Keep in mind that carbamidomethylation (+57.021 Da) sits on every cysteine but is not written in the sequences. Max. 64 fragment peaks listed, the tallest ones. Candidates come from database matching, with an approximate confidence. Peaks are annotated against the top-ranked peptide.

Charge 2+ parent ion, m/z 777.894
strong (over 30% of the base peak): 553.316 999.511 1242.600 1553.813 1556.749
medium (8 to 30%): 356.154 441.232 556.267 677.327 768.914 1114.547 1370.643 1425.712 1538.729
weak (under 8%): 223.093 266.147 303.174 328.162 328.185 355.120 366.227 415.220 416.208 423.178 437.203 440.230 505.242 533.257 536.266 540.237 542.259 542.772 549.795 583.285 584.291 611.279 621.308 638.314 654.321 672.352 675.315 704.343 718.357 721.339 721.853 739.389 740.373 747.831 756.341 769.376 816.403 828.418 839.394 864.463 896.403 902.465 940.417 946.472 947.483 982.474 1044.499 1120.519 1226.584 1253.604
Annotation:
y2	303.174
y3	440.230
y4	553.316
y5	739.389
y6	902.465
y7	999.511
y8	1114.547
y9	1242.600
y10	1370.643
y11(2+)	721.339
b5	556.267
b7	816.403
y7-NH3	982.474
y10-NH3(2+)	677.327
parent-NH3(2+)	769.376
Match: LAQQDPYWLHQR (99%)
Modified residues: none; Formula: C71H103N21O19; Intensity explained: 39%; Backbone bonds with an ion: 10 of 11; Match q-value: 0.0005; Neutral mass: 1553.773 Da; Cleavage: one end was not made by the enzyme

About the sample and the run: This one is from Mus musculus. Conditions of this sample: material: sperm from caudal epididymis; time: 8 weeks old; multiplexed genotypes: Tmem232 knockout and wild type. Protease for the digest: trypsin. Note that the instrument was timsTOF Pro. Note that fragments of known charge are reported as if singly charged.